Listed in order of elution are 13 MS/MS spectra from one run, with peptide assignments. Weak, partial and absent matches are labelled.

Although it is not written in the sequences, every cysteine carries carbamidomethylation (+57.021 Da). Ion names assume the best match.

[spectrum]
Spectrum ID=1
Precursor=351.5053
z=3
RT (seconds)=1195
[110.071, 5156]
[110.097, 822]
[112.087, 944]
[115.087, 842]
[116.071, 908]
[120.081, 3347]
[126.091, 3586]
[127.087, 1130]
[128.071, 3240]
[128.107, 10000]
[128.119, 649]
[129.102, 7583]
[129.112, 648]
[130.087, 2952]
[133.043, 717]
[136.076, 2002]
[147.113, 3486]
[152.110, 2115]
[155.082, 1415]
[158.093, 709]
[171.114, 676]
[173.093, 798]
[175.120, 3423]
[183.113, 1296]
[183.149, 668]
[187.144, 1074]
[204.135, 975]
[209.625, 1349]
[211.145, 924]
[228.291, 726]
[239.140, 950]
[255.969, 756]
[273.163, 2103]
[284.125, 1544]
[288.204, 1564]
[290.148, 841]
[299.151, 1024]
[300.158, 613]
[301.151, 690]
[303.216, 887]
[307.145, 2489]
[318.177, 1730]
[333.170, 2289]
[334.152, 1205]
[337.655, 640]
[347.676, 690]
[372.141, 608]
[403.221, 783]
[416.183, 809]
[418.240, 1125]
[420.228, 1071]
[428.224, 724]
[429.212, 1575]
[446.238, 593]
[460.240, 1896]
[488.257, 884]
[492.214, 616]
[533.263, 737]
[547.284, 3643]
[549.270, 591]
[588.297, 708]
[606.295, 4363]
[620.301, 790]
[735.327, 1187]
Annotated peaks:
547.284 y4+
175.120 y1+
152.110 y2++
209.625 y3++
418.240 y3+
112.087 immonium R-NH3
303.216 y2+
158.093 y1-NH3+
129.112 immonium R
Interpretation: KM[Oxidation]TEEDKR
ID confidence: 0.25
Runners-up: something unlisted, 0.75

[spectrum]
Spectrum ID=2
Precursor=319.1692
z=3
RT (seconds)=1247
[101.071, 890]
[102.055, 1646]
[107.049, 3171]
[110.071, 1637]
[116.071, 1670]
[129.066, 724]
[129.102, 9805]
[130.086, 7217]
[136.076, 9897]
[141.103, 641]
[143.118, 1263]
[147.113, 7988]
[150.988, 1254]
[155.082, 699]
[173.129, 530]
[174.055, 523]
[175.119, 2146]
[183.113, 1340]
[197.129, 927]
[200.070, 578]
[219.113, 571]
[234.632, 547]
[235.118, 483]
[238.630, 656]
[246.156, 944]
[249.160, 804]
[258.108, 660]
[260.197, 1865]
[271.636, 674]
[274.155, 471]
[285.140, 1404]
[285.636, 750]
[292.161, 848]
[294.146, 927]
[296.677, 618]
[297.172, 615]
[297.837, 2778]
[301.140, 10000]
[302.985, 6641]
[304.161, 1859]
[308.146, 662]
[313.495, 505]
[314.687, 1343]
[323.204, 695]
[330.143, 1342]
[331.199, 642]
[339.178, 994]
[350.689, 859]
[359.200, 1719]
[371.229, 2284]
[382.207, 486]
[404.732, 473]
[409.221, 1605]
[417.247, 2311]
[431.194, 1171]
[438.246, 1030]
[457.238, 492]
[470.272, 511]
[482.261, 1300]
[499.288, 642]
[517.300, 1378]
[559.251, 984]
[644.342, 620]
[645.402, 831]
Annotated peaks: no ion series assigned
Interpretation: no reliable match

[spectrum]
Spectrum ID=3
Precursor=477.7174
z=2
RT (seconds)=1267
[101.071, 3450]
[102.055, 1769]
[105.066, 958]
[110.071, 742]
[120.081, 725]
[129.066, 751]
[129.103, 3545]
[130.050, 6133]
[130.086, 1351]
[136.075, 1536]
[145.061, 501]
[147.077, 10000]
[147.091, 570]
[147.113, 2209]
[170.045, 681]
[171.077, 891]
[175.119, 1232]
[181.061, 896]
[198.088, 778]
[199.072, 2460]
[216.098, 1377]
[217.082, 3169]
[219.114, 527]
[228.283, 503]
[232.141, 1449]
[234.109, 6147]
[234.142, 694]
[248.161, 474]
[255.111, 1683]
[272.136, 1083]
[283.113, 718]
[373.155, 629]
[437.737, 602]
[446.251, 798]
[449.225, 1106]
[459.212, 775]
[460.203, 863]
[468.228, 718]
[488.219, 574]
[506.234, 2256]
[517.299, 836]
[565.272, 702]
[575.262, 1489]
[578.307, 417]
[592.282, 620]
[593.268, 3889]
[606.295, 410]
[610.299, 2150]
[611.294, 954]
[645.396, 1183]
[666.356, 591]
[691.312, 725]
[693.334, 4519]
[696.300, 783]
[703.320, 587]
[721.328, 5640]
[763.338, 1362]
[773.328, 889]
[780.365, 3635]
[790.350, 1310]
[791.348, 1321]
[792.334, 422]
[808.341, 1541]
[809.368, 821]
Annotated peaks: no ion series assigned
Interpretation: not identified

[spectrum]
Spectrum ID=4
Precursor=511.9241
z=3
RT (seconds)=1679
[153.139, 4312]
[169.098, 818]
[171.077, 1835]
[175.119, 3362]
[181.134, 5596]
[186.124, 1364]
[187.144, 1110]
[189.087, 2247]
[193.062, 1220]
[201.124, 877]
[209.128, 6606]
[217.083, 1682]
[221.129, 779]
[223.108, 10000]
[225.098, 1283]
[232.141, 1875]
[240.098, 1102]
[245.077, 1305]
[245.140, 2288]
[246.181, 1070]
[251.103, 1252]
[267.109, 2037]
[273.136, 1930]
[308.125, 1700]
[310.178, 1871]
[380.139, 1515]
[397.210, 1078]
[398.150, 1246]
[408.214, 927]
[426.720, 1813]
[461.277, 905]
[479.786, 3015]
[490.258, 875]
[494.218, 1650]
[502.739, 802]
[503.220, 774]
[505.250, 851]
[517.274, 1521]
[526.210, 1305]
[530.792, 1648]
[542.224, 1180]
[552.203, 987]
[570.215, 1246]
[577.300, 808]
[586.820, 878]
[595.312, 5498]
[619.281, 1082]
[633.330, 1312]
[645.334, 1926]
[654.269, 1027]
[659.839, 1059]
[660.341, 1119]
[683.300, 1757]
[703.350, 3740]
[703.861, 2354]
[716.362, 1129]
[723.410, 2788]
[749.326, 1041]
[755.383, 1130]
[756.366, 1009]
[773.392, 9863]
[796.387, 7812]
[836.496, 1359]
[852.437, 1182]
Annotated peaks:
595.312 y5+
703.350 y12++
723.410 y6+
310.178 y2+
530.792 y9++
836.496 y7+
660.341 y11++ 13C
397.210 y3+
659.839 y11++
577.300 y5-H2O+
Interpretation: GASEESHIKPTSYK
ID confidence: 0.90

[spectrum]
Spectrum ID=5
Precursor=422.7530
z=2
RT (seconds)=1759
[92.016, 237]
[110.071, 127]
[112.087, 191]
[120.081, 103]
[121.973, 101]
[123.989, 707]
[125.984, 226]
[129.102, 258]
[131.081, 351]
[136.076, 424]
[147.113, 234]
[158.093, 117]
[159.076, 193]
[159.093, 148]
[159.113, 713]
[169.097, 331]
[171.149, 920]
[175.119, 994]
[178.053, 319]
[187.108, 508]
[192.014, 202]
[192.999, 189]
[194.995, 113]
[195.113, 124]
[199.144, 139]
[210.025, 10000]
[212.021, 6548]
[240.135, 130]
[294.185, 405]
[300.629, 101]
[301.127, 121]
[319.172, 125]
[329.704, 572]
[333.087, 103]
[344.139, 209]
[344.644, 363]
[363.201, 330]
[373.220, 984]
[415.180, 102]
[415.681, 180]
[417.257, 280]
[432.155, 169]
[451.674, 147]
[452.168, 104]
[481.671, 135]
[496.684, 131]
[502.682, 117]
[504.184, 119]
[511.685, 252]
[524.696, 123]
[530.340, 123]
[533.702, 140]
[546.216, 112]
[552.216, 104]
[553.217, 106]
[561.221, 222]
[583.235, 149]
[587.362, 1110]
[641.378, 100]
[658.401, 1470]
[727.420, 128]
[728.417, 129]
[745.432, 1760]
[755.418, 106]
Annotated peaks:
745.432 y6+
658.401 y5+
175.119 y1+
373.220 y6++
159.113 a2+
329.704 y5++
187.108 b2+
169.097 b2-H2O+
417.257 y3+
112.087 immonium R-NH3
727.420 y6-H2O+
530.340 y4+
158.093 y1-NH3+
641.378 y5-NH3+
Interpretation: VSQLKNR
ID confidence: 0.90

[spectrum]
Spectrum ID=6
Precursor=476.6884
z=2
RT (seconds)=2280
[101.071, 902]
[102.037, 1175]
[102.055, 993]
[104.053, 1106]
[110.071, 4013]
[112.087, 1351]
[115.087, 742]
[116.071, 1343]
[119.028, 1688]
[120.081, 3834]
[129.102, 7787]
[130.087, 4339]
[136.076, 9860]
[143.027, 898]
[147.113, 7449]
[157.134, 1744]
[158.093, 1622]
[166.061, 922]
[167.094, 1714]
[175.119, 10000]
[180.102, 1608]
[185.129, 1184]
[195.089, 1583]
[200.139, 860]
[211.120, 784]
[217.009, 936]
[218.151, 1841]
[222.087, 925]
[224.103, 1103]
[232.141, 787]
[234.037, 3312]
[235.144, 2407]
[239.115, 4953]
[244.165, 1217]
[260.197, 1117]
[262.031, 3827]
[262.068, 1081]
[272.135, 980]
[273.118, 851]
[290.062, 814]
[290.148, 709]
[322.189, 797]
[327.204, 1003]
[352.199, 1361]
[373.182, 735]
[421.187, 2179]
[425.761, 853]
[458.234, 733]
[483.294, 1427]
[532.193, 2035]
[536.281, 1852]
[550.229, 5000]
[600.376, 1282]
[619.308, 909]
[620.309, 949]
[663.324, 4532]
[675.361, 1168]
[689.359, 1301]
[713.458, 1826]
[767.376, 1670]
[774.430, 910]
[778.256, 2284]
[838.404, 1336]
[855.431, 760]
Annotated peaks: no ion series assigned
Interpretation: unassigned

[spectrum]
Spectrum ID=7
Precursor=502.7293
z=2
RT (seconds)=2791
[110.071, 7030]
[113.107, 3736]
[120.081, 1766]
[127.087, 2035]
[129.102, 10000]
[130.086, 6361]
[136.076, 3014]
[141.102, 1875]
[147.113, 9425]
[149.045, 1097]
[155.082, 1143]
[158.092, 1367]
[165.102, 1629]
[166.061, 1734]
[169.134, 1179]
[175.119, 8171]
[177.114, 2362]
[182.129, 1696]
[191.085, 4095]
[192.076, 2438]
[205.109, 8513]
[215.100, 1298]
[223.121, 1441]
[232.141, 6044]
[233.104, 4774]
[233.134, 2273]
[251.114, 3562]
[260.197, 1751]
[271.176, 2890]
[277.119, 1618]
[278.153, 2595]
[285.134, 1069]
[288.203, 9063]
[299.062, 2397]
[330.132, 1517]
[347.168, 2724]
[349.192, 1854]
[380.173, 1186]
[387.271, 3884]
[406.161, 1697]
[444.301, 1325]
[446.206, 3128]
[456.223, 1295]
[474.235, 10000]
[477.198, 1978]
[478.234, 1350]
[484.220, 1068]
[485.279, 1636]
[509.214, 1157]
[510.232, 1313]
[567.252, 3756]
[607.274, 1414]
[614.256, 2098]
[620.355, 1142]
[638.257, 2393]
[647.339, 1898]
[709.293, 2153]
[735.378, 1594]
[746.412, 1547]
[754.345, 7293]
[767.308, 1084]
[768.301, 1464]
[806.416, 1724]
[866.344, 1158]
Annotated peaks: no ion series assigned
Interpretation: no confident match

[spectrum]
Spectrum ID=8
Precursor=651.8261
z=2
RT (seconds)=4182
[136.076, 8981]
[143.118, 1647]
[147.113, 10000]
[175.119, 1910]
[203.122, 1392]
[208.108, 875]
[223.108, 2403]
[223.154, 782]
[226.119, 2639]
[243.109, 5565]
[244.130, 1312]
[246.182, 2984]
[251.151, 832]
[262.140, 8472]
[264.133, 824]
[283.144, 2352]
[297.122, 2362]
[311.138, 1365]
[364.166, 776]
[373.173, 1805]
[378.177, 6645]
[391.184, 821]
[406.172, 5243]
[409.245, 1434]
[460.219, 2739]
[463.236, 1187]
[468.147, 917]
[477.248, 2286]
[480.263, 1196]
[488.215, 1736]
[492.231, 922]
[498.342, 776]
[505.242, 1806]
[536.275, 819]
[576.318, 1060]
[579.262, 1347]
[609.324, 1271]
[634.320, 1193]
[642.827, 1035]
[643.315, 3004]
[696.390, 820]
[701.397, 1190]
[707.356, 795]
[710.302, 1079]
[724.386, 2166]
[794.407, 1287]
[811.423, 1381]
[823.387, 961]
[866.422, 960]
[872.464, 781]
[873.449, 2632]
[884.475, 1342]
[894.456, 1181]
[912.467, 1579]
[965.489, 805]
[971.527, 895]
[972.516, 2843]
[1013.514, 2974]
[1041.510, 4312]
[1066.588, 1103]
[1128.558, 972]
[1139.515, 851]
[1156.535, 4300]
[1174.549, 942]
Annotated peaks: no ion series assigned
Interpretation: not identified

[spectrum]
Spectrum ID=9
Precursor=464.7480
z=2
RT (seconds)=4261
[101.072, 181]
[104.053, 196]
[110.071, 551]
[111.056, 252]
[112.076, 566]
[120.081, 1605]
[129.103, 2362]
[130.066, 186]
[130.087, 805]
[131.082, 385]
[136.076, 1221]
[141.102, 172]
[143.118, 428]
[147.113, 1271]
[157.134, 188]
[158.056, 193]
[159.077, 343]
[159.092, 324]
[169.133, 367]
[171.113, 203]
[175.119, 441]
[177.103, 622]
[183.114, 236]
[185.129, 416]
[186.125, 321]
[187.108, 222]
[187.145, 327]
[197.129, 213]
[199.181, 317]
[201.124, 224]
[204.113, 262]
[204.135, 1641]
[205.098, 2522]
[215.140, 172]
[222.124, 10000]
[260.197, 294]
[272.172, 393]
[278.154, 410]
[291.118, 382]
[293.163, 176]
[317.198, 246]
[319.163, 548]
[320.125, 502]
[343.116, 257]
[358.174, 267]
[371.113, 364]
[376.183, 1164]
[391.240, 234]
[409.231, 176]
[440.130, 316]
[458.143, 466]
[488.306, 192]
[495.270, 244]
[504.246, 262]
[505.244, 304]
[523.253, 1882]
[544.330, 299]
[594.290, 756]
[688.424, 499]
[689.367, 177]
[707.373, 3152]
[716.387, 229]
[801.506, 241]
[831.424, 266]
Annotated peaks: no ion series assigned
Interpretation: unassigned

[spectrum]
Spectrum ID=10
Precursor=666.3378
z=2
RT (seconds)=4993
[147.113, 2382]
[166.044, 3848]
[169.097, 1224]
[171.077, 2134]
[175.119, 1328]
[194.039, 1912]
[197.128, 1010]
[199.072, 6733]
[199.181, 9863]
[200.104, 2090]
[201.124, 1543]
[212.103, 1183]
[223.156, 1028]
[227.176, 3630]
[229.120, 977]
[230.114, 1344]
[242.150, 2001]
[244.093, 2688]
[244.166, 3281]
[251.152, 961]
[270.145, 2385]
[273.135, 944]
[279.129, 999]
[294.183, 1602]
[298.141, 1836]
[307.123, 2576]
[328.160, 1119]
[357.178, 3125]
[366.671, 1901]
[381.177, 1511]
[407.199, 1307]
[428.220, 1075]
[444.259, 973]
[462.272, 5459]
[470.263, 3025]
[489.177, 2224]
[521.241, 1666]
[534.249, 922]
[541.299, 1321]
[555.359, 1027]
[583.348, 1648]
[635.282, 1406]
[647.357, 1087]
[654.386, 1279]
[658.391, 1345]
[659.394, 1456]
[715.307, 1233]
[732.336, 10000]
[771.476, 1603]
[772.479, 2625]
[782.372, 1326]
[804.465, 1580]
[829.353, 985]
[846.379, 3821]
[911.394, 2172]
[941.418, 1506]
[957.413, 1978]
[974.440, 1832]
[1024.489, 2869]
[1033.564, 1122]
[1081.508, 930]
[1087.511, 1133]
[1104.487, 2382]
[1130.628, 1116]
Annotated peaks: no ion series assigned
Interpretation: unidentified

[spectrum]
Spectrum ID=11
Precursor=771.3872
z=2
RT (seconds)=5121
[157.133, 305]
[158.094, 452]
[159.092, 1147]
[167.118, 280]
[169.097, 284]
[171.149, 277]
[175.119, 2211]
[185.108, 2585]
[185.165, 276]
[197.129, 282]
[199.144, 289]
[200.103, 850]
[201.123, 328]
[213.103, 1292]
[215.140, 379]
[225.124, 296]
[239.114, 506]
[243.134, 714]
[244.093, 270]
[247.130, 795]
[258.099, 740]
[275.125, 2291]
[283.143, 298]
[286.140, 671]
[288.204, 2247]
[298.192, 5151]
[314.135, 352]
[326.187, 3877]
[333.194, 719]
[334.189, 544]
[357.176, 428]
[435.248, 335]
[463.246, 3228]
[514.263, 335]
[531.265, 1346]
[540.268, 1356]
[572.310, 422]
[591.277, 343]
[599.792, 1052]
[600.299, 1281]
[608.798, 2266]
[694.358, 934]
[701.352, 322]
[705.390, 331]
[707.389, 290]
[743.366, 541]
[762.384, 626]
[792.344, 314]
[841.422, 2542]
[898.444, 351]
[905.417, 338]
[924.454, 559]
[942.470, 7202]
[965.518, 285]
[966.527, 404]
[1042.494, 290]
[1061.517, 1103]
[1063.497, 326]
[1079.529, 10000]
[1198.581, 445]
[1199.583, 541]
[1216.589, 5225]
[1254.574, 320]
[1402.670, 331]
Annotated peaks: no ion series assigned
Interpretation: unknown

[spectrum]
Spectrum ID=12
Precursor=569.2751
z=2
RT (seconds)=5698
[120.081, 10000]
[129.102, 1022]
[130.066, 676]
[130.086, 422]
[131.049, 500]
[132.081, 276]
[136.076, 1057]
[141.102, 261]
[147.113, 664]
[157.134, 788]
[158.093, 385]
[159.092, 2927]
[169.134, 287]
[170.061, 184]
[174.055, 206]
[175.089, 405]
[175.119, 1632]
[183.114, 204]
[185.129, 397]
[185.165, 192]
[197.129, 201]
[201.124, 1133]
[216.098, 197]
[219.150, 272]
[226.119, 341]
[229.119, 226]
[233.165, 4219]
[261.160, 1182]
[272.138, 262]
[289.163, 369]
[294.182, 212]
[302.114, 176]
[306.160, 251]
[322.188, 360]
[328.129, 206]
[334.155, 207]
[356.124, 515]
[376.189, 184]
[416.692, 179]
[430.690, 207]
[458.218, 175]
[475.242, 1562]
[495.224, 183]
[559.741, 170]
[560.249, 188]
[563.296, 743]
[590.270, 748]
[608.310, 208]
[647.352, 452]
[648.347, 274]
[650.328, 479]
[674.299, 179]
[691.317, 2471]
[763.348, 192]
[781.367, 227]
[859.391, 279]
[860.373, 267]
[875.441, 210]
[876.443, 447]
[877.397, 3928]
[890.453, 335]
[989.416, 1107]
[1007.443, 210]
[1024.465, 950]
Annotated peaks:
120.081 immonium F
233.165 a2+
877.397 y6+
159.092 immonium W
691.317 y5+
175.119 y1+
475.242 y3+
261.160 b2+
1024.465 y7+
590.270 y4+
158.093 y1-NH3+
289.163 y2+
859.391 y6-H2O+
860.373 y6-NH3+
272.138 y2-NH3+
306.160 FW-CO internal
1007.443 y7-NH3+
430.690 y6-NH3++
334.155 FW internal
302.114 DW internal
458.218 y3-NH3+
Interpretation: IFWTDWNR
ID confidence: 0.99

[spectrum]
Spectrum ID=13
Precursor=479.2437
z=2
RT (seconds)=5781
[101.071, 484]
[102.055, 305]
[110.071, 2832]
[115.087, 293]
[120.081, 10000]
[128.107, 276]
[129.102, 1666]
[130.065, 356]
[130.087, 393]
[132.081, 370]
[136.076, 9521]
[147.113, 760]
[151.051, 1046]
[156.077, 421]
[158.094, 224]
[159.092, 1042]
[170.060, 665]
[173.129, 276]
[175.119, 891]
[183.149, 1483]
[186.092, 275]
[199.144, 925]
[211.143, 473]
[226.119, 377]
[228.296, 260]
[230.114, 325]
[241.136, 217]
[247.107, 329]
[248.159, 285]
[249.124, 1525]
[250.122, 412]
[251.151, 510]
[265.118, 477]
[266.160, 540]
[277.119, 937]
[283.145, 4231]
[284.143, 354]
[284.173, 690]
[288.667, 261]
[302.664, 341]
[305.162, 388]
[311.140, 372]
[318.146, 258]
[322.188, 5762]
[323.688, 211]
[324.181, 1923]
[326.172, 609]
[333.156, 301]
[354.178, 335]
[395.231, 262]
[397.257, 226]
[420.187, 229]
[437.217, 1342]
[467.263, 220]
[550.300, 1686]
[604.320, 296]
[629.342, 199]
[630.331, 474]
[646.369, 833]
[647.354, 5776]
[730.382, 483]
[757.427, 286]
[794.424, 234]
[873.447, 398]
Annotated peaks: no ion series assigned
Interpretation: no peptide assigned

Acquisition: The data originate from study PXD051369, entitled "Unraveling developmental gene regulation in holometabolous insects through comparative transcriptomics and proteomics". The sample is from Bombyx mori. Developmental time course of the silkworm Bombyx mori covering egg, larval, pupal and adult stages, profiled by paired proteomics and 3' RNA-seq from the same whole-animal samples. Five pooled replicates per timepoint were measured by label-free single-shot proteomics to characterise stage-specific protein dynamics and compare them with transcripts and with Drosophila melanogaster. Recorded for this sample: material: whole animal; time: egg, freshly laid (white); stage: egg. Digestion was done with trypsin. Mass spectrometer Orbitrap Exploris 480, fragmentation HCD.